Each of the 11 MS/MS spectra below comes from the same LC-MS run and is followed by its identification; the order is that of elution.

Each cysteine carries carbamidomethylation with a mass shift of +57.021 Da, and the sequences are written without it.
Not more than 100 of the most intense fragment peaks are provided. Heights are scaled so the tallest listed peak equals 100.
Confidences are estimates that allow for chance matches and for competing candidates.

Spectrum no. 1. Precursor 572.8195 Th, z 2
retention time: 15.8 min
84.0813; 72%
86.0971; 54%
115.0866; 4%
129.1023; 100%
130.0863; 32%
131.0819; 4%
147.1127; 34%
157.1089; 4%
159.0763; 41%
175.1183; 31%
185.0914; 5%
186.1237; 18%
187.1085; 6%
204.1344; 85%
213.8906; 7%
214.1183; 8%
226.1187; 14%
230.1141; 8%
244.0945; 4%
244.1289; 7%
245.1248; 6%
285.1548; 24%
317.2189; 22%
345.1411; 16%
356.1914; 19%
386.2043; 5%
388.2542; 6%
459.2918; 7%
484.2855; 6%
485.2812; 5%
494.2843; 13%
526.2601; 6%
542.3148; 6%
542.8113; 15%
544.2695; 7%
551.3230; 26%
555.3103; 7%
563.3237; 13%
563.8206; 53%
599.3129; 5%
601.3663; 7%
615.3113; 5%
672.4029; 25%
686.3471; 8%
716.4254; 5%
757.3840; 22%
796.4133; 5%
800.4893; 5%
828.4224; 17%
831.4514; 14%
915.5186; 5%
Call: TGADKAAAAAIGK (prob. 99%)
Modified residues: none
Precursor mass error: -0.3 ppm
Order not shown by the fragments: T1-G2
Fragment ions: immonium K-NH3 = 84.08, immonium L/I = 86.10, y1-H2O = 129.10, y1-NH3 = 130.09, a2 = 131.08, y1 = 147.11, b2 = 159.08, y2-H2O = 186.12, y2-NH3 = 187.11, y2 = 204.13, int. AAA = 214.12, b3 = 230.11, int. GAD = 244.09, int. DK = 244.13, int. AAAA = 285.15, y3 = 317.22, b4 = 345.14, int. ADKA = 386.20, y4 = 388.25, y5 = 459.29, b6-H2O = 526.26, b6 = 544.27, prec-H2O^2 = 563.82, y7 = 601.37, b7 = 615.31, y8 = 672.40, b8 = 686.35, b9 = 757.38, y9 = 800.49, b10 = 828.42, y10 = 915.52

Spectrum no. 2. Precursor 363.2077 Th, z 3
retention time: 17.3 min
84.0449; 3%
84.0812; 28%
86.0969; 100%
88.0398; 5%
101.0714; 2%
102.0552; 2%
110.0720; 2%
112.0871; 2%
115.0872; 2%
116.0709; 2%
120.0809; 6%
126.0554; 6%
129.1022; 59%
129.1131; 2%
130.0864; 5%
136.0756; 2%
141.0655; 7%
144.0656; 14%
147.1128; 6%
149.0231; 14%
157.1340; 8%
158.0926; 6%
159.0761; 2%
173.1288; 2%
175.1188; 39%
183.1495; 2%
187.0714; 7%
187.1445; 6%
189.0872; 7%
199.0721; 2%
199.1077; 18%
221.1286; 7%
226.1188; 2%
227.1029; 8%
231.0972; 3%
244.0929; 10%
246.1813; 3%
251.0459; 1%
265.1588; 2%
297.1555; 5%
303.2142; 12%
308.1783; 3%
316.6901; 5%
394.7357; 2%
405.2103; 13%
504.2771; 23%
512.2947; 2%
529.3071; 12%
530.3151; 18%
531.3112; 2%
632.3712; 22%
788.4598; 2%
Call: IADGVKVTER (prob. 95%)
Modified residues: none
Precursor mass error: -1.9 ppm
Order not shown by the fragments: I1-D3, G4-V5, T8-E9
Fragment ions: immonium E-H2O = 84.04, immonium K-NH3 = 84.08, immonium L/I = 86.10, immonium D = 88.04, immonium E = 102.06, immonium R-NH3 = 112.09, immonium R = 129.11, a2 = 157.13, y1-NH3 = 158.09, int. AD-CO = 159.08, y1 = 175.12, int. AD = 187.07, int. TE = 231.10, int. ADG = 244.09, y5-NH3^2 = 308.18, y5^2 = 316.69, y7^2 = 394.74, y3 = 405.21, y4 = 504.28, y5 = 632.37, y7 = 788.46

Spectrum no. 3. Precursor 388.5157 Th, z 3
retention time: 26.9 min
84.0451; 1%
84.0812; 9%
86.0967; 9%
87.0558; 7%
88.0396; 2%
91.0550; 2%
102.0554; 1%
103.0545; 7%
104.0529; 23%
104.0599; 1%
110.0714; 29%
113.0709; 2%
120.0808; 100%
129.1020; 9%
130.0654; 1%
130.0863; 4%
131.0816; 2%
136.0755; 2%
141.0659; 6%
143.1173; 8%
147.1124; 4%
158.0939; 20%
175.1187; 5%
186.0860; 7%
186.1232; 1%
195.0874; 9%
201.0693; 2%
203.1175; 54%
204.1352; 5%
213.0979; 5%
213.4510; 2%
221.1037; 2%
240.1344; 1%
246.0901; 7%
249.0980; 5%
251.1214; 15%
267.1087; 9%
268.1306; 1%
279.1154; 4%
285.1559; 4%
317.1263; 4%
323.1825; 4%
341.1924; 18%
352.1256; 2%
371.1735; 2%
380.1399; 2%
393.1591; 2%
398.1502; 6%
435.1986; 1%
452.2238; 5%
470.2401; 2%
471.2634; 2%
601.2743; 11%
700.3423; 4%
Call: FMNAVMEHGK (prob. 99%)
Modified residues: none
Precursor mass error: -0.9 ppm
Order not shown by the fragments: F1-M2, M6-E7
Fragment ions: immonium E-H2O = 84.05, immonium K-NH3 = 84.08, immonium N = 87.06, immonium E = 102.06, immonium M = 104.05, immonium H = 110.07, immonium F = 120.08, y1-H2O = 129.10, y1-NH3 = 130.09, y1 = 147.11, int. NA-CO = 158.09, int. NA = 186.09, y2-H2O = 186.12, int. HG = 195.09, y2 = 204.14, int. MN = 246.09, int. EH-H2O = 249.10, a2 = 251.12, int. EH = 267.11, b2 = 279.12, int. NAV = 285.16, int. MNA = 317.13, y3-H2O = 323.18, y3 = 341.19, int. MEH-H2O = 380.14, b3 = 393.16, int. MEH = 398.15, y4-H2O = 452.22, y5 = 601.27, y6 = 700.34

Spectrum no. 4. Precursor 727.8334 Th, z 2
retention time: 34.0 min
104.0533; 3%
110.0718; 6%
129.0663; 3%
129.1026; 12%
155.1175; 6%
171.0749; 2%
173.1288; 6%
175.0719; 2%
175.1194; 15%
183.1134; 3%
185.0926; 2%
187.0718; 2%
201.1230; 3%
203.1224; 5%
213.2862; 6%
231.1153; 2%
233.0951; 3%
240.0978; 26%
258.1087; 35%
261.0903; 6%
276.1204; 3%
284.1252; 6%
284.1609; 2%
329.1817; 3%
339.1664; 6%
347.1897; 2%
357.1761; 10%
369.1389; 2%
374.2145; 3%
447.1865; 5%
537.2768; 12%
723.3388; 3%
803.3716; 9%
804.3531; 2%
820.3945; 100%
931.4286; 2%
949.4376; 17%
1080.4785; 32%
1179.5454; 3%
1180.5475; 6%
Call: SSTVMEPGEYAQR (prob. 99%)
Modified residues: none
Precursor mass error: +1.0 ppm
Order not shown by the fragments: G8-E9, A11-Q12
Fragment ions: immonium M = 104.05, int. TV-CO = 173.13, b2 = 175.07, y1 = 175.12, int. TV-H2O = 183.11, int. GE = 187.07, int. TV = 201.12, int. VM-CO = 203.12, int. VM = 231.12, int. ME-CO = 233.10, b3-H2O = 258.11, int. ME = 261.09, b3 = 276.12, int. EPG = 284.13, b4-H2O = 357.18, y3 = 374.21, int. PGEY = 447.19, y4 = 537.28, y6 = 723.34, y7-NH3 = 803.37, y7 = 820.39, y8-H2O = 931.43, y8 = 949.44, y9 = 1080.48, y10 = 1179.55

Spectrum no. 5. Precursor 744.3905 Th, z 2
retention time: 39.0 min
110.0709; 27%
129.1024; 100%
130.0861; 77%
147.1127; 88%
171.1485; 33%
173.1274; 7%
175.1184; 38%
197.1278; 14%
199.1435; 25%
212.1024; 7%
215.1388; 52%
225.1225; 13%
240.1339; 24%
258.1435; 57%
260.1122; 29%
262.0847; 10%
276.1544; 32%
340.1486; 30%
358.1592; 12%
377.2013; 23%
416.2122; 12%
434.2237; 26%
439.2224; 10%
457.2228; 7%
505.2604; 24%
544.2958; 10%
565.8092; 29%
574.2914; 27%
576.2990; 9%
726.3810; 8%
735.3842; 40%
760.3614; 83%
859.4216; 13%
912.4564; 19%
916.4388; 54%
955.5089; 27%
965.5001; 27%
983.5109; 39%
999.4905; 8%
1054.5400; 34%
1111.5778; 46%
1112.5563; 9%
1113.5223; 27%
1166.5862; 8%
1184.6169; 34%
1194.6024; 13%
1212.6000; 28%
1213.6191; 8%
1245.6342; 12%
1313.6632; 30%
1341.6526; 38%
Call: ELDVVREAAAGTEK (prob. 99%)
Modified residues: none
Precursor mass error: +2.5 ppm
Order not shown by the fragments: E1-L2, V5-A8
Fragment ions: y1-H2O = 129.10, y1-NH3 = 130.09, y1 = 147.11, int. VV-CO = 171.15, int. VV = 199.14, a2 = 215.14, b2-H2O = 225.12, y2-H2O = 258.14, y2 = 276.15, b3-H2O = 340.15, b3 = 358.16, y3 = 377.20, y4-H2O = 416.21, y4 = 434.22, b4-H2O = 439.22, b4 = 457.22, y5 = 505.26, y11^2 = 565.81, y6 = 576.30, prec-H2O^2 = 735.38, b9-H2O = 965.50, b9 = 983.51, b10 = 1054.54, b11 = 1111.58, a12 = 1184.62, b12-H2O = 1194.60, b12 = 1212.60, y12 = 1245.63, a13 = 1313.66, b13 = 1341.65

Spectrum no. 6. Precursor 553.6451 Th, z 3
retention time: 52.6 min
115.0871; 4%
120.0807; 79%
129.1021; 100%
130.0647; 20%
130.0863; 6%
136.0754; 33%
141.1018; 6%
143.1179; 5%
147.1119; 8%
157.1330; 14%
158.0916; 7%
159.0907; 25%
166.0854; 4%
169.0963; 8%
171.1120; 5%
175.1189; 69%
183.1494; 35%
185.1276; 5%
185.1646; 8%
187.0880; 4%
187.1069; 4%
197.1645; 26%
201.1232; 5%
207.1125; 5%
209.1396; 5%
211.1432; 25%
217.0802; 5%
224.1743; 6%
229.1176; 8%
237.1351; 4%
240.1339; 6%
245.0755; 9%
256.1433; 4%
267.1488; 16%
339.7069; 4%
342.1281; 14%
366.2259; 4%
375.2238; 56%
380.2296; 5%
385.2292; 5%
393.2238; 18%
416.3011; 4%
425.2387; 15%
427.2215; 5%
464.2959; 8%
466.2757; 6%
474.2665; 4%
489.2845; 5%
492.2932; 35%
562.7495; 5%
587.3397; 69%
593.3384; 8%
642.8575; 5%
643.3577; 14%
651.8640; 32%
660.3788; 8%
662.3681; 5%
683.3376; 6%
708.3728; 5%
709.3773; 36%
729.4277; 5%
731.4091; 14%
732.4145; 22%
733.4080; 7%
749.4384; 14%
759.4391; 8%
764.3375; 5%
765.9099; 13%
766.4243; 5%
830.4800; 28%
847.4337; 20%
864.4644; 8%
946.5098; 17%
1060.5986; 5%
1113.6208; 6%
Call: KIDEPLVDAYLARR (prob. 99%)
Modified residues: none
Precursor mass error: -1.0 ppm
Order not shown by the fragments: P5-V7, Y10-R13
Fragment ions: immonium Y = 136.08, y1-NH3 = 158.09, y1 = 175.12, b2-H2O = 224.17, y5^2 = 339.71, int. DEP = 342.13, y6^2 = 375.22, y3-NH3 = 385.23, int. PLVD = 425.24, y10^2 = 587.34, y11-H2O^2 = 642.86, y11-NH3^2 = 643.36, y11^2 = 651.86, y12^2 = 709.38, y6-NH3 = 732.41, y6 = 749.44, y13^2 = 765.91, y7-NH3 = 847.43, y7 = 864.46, y8-NH3 = 946.51

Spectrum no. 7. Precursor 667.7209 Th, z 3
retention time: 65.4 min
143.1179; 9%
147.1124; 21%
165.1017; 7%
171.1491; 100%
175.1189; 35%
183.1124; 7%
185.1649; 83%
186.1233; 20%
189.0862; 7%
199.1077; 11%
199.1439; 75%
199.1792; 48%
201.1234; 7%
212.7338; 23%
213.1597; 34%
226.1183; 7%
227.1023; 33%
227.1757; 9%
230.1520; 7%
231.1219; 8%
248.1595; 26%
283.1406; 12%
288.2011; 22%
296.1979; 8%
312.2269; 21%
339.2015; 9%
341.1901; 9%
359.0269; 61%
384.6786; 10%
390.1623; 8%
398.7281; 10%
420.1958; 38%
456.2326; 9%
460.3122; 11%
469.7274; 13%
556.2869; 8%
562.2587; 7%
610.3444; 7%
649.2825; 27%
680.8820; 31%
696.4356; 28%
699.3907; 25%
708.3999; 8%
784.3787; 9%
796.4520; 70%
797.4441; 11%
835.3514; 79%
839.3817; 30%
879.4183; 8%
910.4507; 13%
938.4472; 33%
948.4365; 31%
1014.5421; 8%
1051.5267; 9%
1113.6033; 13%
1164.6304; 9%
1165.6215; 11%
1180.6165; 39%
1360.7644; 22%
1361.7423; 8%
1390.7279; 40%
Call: VVLISEPEYFKHVLVTK (prob. 90%)
Modified residues: none
Precursor mass error: +3.1 ppm
Order not shown by the fragments: I4-E6, P7-K11, H12-V13, L14-V15
Fragment ions: y1 = 147.11, a2 = 171.15, b2 = 199.14, y2-H2O = 230.15, y2 = 248.16, b3 = 312.23, int. PEY = 390.16, y4 = 460.31, y11^2 = 680.88, y6 = 696.44, y11 = 1360.76

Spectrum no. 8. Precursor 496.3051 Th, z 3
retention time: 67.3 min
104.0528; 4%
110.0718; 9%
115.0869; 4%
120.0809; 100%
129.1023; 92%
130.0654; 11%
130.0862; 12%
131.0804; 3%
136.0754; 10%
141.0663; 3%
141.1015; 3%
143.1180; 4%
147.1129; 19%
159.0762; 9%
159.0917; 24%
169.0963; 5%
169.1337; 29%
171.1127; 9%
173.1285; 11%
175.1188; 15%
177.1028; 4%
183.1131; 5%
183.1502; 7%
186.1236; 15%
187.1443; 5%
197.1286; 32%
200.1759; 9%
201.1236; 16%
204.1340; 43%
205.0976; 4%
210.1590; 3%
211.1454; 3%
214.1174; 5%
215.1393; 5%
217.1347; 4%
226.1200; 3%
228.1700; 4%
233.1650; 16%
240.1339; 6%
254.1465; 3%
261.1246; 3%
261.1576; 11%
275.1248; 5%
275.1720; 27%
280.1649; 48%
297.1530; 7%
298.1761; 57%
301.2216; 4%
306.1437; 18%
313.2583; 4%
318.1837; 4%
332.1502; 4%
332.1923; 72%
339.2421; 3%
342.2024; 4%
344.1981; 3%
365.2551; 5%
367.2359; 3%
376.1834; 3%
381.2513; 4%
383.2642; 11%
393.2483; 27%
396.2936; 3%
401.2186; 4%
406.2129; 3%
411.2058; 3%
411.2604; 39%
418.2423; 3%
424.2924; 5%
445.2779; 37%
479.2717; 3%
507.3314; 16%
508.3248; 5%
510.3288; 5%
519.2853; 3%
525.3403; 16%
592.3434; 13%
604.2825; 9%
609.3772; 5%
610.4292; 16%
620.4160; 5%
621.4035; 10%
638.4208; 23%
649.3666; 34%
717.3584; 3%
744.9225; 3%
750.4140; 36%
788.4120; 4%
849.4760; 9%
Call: KVPVTIVTGFLGAGK (prob. 99%)
Modified residues: none
Precursor mass error: +1.1 ppm
Order not shown by the fragments: K1-V2, P3-V4
Fragment ions: immonium F = 120.08, y1-H2O = 129.10, y1-NH3 = 130.09, int. TG-CO = 131.08, int. TG-H2O = 141.07, int. LG-CO = 143.12, y1 = 147.11, int. TG = 159.08, int. VP-CO = 169.13, int. LG = 171.11, int. VT-CO = 173.13, int. GF-CO = 177.10, int. VT-H2O = 183.11, y2-H2O = 186.12, int. TI-CO = 187.14, int. VP = 197.13, a2 = 200.18, int. VT = 201.12, y2 = 204.13, int. GF = 205.10, b2-H2O = 210.16, b2-NH3 = 211.15, int. TI = 215.14, b2 = 228.17, int. FL-CO = 233.17, int. FL = 261.16, y3 = 275.17, int. PVT-H2O = 280.16, int. PVT = 298.18, int. TGF = 306.14, int. GFL = 318.18, y4 = 332.19, a4 = 396.29, b8-NH3^2 = 411.26, b4 = 424.29, y5 = 445.28, b5-H2O = 507.33, int. PVTIV = 510.33, b5 = 525.34, y6 = 592.34, a6 = 610.43, b6-H2O = 620.42, b6-NH3 = 621.40, b6 = 638.42, y7 = 649.37, y8 = 750.41, y9 = 849.48

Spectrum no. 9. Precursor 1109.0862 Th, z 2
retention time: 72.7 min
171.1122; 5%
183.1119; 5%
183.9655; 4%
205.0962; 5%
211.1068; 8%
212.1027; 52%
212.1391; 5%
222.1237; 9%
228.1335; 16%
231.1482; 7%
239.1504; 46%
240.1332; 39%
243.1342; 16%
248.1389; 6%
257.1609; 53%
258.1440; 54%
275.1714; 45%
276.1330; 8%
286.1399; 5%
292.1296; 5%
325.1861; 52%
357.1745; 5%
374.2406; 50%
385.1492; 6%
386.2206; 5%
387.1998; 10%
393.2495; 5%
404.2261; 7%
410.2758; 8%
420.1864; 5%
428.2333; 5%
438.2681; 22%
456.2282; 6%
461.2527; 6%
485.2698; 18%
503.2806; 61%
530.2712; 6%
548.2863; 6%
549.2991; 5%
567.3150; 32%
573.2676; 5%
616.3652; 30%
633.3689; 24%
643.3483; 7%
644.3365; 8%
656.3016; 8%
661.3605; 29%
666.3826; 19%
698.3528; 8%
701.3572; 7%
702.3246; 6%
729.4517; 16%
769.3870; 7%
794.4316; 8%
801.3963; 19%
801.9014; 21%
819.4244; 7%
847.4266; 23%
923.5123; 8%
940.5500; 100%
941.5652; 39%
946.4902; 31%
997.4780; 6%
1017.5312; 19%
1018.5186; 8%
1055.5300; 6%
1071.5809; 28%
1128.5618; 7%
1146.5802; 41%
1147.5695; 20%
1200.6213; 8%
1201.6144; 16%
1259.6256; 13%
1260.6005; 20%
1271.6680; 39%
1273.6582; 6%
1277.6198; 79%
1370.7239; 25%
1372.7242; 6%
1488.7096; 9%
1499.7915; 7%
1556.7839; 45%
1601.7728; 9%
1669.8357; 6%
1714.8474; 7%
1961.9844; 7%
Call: KQFGSIGEVAEMPNLIEVQK (prob. 99%)
Modified residues: none
Precursor mass error: +3.0 ppm
Order not shown by the fragments: K1-Q2, P13-N14, Q19-K20
Fragment ions: int. IG = 171.11, int. FG = 205.10, int. PN = 212.10, int. NL = 228.13, b2-H2O = 239.15, b2-NH3 = 240.13, int. IE = 243.13, int. QF-CO = 248.14, b2 = 257.16, y2-NH3 = 258.14, y2 = 275.17, int. QF = 276.13, int. GEV = 286.14, int. FGS = 292.13, int. PNL = 325.19, int. EVQ = 357.17, y3 = 374.24, b3-H2O = 386.22, b3-NH3 = 387.20, b3 = 404.23, int. QFGS = 420.19, int. PNLI = 438.27, int. MPNL = 456.23, b4 = 461.25, y4-H2O = 485.27, y4 = 503.28, b5-H2O = 530.27, b5 = 548.29, int. PNLIE = 567.32, y5 = 616.37, a6 = 633.37, b6-H2O = 643.35, b6-NH3 = 644.34, b6 = 661.36, int. PNLIEV = 666.38, b7-NH3 = 701.36, y6 = 729.45, b15^2 = 801.40, b15^2 isotope = 801.90, b8 = 847.43, y8-NH3 = 923.51, y8 = 940.55, b9 = 946.49, b10 = 1017.53, y9 = 1071.58, b11-H2O = 1128.56, b11 = 1146.58, y10 = 1200.62, b12-H2O = 1259.63, b12-NH3 = 1260.60, y11 = 1271.67, b12 = 1277.62, y12 = 1370.72, b14 = 1488.71, y13 = 1499.79, y14 = 1556.78, b15 = 1601.77

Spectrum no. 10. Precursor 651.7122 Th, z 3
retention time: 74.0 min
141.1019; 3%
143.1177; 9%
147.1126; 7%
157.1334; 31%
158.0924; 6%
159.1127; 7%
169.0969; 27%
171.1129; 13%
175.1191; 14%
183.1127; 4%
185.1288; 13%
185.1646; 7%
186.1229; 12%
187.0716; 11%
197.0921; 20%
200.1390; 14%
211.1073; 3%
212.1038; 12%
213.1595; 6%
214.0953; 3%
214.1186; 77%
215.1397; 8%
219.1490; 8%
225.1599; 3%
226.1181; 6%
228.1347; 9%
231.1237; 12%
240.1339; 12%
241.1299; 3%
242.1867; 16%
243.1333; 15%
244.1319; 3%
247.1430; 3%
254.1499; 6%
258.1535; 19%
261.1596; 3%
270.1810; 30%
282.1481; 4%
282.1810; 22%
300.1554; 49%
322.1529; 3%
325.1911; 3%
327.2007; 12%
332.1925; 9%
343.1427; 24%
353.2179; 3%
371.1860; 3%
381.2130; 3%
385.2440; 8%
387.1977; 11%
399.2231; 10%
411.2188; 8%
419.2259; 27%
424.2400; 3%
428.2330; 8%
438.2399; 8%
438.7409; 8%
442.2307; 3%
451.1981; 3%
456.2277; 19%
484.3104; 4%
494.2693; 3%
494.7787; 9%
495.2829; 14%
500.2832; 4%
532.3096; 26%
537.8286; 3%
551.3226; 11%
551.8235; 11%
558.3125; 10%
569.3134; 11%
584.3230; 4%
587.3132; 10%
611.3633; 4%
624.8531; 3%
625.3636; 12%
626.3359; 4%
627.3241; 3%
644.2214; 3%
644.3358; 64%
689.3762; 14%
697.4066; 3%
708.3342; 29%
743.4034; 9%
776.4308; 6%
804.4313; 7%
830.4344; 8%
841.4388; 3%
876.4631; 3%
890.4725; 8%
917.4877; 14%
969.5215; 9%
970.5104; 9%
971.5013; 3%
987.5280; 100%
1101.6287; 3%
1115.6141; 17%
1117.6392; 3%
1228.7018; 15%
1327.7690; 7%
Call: VNLEGIVLKPNM(ox)IIAGQK (prob. 99%)
Modified residues: oxidation on M12
Precursor mass error: +1.0 ppm
Order not shown by the fragments: V1-N2, E4-I6, M12-A15, G16-Q17
Fragment ions: y1 = 147.11, a2 = 186.12, b2-NH3 = 197.09, b2 = 214.12, int. GIV = 270.18, int. LEG = 300.16, b3 = 327.20, y3 = 332.19, int. EGIV = 399.22, b4-H2O = 438.24, y9^2 = 494.27, y10^2 = 558.31, y7 = 776.43, y8 = 890.47, y9-NH3 = 970.51, y9 = 987.53, y10 = 1115.61, y11 = 1228.70, y12 = 1327.77

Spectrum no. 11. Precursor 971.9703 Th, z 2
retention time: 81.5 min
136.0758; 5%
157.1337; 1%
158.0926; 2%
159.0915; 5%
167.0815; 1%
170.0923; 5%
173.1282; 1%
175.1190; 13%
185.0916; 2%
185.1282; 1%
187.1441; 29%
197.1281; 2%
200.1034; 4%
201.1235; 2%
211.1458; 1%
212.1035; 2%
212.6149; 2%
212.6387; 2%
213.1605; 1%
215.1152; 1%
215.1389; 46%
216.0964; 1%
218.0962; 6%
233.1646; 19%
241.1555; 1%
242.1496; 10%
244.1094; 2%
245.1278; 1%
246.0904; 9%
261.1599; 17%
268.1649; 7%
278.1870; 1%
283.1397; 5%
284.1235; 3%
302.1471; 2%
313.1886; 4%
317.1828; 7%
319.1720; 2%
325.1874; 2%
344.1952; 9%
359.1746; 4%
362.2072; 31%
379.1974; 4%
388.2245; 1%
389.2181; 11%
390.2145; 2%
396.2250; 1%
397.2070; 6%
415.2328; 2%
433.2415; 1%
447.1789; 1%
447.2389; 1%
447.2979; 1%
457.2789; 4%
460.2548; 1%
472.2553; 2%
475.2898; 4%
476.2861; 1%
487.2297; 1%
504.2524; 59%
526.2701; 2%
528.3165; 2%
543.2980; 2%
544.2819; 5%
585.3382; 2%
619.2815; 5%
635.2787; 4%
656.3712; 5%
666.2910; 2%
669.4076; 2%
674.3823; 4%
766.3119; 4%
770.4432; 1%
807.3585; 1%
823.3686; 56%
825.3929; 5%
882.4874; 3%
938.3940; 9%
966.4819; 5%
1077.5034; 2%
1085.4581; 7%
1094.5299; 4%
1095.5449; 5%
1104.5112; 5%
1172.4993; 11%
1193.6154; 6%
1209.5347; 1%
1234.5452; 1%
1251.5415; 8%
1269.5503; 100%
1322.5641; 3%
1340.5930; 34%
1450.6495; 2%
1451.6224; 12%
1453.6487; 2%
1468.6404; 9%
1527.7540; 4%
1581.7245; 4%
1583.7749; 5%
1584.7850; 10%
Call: TLFLQAPSFDGFDGGAGSR (prob. 99%)
Modified residues: none
Precursor mass error: +2.0 ppm
Order not shown by the fragments: T1-L2, G11-F12, G17-S18
Fragment ions: y1-NH3 = 158.09, int. PS-H2O = 167.08, y1 = 175.12, int. PS = 185.09, a2 = 187.14, b2-H2O = 197.13, int. QA = 200.10, b2 = 215.14, int. AGS = 216.10, int. LF-CO = 233.16, int. LQ = 242.15, y2-NH3 = 245.13, int. LF = 261.16, y3-NH3 = 302.15, int. LQA = 313.19, y3 = 319.17, b3-H2O = 344.20, b3 = 362.21, int. FLQ = 389.22, y4 = 390.21, a4 = 447.30, b4-H2O = 457.28, int. FLQA = 460.25, b4 = 475.29, y6-NH3 = 487.23, y6 = 504.25, b5-H2O = 585.34, y7 = 619.28, y13^2 = 635.28, b6-H2O = 656.37, b6 = 674.38, y9 = 823.37, y10 = 938.39, y11 = 1085.46, y12 = 1172.50, y13-H2O = 1251.54, y13 = 1269.55, y14-H2O = 1322.56, y14 = 1340.59, y15-H2O = 1450.65, y15-NH3 = 1451.62, y15 = 1468.64, y16 = 1581.72

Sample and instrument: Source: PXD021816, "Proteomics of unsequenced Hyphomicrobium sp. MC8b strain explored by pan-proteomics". The analysed material came from Hyphomicrobium sp. MC8b. The sample: strain: MC8b; material: cells; medium: mineral minimal medium; time: exponential phase; genome: PRJEB40967. Proteolysis: trypsin. Instrument for these spectra: Q Exactive HF.